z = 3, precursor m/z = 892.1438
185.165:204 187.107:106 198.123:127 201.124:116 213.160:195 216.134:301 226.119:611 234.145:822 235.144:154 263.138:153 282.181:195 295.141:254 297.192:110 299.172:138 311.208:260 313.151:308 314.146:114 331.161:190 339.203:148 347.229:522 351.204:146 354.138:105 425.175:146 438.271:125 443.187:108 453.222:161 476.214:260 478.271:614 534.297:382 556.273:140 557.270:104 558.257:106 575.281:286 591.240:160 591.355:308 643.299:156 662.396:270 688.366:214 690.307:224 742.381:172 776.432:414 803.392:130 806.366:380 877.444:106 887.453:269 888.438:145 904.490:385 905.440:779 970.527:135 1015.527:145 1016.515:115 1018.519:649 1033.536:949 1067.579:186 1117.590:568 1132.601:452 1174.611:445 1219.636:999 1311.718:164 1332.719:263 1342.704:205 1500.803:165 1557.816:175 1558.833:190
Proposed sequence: SKDPSQYVIVGPALSVEQNALMLSK (confidence 99%)
PTMs: none | Formula: C118H196N30O38S | Mass error: +1.8 ppm | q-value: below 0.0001 | From protein: Glutamate/aspartate transport protein (ABC superfamily, peri_bind) high affinity periplasmic solute-binding protein (gltI, Q1LEI1)
Peak labels:
y2: 234.145
y3: 347.229
y4: 478.271
y5: 591.355
y6: 662.396
y7: 776.432
y8: 904.490
y9: 1033.536
y10: 1132.601
y11: 1219.636
y12: 1332.719
y14: 1500.803
y15: 1557.816
b2: 216.134
b3: 331.161
b6: 643.299
b7: 806.366
b8: 905.440
b8^2+: 453.222
b9: 1018.519
b10: 1117.590
b11: 1174.611
b13: 1342.704
y9-H2O: 1015.527
y9-NH3: 1016.515
b2-H2O: 198.123
b3-H2O: 313.151
a8: 877.444
int(VI-CO): 185.165
int(SV): 187.107
int(LS): 201.124
int(VI): 213.160
int(GPA): 226.119
int(YV-CO): 235.144
int(YV): 263.138
int(PAL): 282.181
int(NAL): 299.172
int(QNA): 314.146
int(GPAL): 339.203
int(EQNA): 443.187
int(PSQY): 476.214
int(PSQYV): 575.281
int(PSQYVI): 688.366
y15 isotope: 1558.833

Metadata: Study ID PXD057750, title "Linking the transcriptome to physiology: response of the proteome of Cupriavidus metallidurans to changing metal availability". Sample origin: Cupriavidus metallidurans CH34. Conditions of this sample: medium: Tris-buffered mineral salt medium with sodium gluconate. Digestion enzyme: trypsin. The instrument was Orbitrap Exploris 480, and the fragmentation method was HCD.